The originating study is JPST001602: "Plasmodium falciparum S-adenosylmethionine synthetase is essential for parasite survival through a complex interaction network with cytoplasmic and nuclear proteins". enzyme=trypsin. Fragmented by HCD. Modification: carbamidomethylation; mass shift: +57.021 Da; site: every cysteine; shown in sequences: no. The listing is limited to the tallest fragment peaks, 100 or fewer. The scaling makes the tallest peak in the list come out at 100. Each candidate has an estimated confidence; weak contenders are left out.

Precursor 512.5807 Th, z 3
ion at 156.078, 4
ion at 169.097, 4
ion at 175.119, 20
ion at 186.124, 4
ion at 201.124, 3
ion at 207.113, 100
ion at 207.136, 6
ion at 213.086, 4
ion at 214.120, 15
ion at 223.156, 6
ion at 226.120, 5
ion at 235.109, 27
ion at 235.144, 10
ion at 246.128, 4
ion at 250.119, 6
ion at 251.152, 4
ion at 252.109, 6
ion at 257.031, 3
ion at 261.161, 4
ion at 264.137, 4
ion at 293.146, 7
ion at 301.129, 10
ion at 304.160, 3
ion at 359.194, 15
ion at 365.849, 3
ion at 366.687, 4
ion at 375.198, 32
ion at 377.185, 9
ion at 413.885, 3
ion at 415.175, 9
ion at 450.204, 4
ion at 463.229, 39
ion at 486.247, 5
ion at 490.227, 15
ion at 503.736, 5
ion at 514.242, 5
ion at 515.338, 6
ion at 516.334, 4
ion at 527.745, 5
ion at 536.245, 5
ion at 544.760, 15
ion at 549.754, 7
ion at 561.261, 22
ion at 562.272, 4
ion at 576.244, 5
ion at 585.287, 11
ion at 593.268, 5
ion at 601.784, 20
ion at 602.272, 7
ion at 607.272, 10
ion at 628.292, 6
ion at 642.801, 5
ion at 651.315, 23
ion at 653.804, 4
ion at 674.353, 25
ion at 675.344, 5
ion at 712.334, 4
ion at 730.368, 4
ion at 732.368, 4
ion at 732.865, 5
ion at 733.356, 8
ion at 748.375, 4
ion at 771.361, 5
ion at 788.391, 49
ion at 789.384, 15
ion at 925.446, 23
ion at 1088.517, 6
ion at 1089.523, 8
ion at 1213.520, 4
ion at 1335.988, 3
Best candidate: AYVNYHNLADAER
Confidence in the match: 99%
Formula: C67H98N20O22 | Calculated monoisotopic mass: 1534.7165 Da | Precursor error: +2.5 ppm | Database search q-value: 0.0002 | Termini: one end was not made by the enzyme
Peak annotations: 207.113 -> a2; 788.391 -> y7; 463.229 -> y8^2; 375.198 -> y3; 235.109 -> b2; 674.353 -> y6; 925.446 -> y8; 651.315 -> y11^2; 561.261 -> y5; 175.119 -> y1; 601.784 -> y10^2; 544.760 -> y9^2; 214.120 -> internal VN; 490.227 -> y4; 301.129 -> internal YH; 415.175 -> internal NYH; 377.185 -> internal YVN; 1089.523 -> y9 iso1; 1088.517 -> y9; 252.109 -> internal HN; 514.242 -> internal VNYH; 593.268 -> b5-H2O; 642.801 -> y11-NH3^2; 771.361 -> y7-NH3; 536.245 -> y9-NH3^2; 186.124 -> internal VN-CO; 304.160 -> y2